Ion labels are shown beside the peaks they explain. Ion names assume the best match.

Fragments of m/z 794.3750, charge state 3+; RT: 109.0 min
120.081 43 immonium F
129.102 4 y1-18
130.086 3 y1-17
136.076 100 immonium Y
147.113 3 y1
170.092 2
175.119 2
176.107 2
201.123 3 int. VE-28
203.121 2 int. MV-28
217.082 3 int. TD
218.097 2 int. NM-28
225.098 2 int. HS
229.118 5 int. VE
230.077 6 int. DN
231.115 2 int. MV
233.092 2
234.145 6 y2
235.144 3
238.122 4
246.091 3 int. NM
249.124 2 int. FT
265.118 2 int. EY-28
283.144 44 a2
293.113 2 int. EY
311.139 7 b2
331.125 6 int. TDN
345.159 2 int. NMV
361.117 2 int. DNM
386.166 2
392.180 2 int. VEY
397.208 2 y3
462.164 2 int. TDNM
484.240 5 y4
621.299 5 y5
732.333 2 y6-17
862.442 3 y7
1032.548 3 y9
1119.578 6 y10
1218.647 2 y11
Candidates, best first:
* YFTDNMVEYVSGLLQHSYSK [very high, 99%]
Modifications: none; Molecular formula: C108H157N25O34S; Calculated mass: 2380.1045 Da; Matched intensity: 95%; Neutral mass: 2380.103 Da; Stretches of unproven order: Y1-F2, T3-Y9, G12-L13, L14-Q15

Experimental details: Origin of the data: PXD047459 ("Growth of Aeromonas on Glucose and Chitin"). The study covers Aeromonas bestiarum and Aeromonas rivuli. Sample conditions: strain: DSM 13956; material: culture supernatant (secretome); medium: M9 minimal medium with amorphous chitin 0.5 g/L. The protease used was trypsin. Acquisition: HCD on Q Exactive HF.